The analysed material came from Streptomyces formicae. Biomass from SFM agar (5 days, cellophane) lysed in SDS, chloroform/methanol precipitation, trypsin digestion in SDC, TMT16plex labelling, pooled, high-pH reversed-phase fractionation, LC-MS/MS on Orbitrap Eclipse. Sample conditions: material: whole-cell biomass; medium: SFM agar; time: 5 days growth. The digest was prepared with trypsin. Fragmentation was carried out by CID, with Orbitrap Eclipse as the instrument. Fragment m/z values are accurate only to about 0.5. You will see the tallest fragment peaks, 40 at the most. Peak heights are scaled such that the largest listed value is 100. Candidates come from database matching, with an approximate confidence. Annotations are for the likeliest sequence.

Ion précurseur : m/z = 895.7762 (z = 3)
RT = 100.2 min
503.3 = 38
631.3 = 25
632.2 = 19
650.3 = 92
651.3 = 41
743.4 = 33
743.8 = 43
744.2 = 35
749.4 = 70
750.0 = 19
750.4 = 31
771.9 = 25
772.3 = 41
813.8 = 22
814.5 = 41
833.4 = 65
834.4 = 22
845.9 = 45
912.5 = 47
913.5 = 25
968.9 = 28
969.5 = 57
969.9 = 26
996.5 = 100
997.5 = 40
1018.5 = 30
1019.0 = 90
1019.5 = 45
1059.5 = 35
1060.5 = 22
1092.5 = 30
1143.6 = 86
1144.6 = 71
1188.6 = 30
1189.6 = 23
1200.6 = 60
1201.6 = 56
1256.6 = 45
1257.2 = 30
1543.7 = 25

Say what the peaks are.
503.3 y4, 650.3 y5, 749.4 y6, 912.5 y7, 1059.5 y8, 1188.6 y9, 743.8 y12^2, 772.3 y13^2, 845.9 y14^2, 833.4 b6, 996.5 b7, 1143.6 b8, 1200.6 b9, 813.8 b13^2, 968.9 b15^2, 1018.5 b16^2, 1092.5 b17^2, 651.3 y5+i, 834.4 b6+i, 913.5 y7+i, 997.5 b7+i, 1060.5 y8+i, 1144.6 b8+i, 1189.6 y9+i, 1201.6 b9+i

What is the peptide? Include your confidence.
[TMTpro]-GIADTAYFGPEAEFYVFDNVR
Conf.: high, 99%

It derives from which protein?
Glutamine synthetase (KY5_2186, A0A291Q6Z0), residues 120 to 140.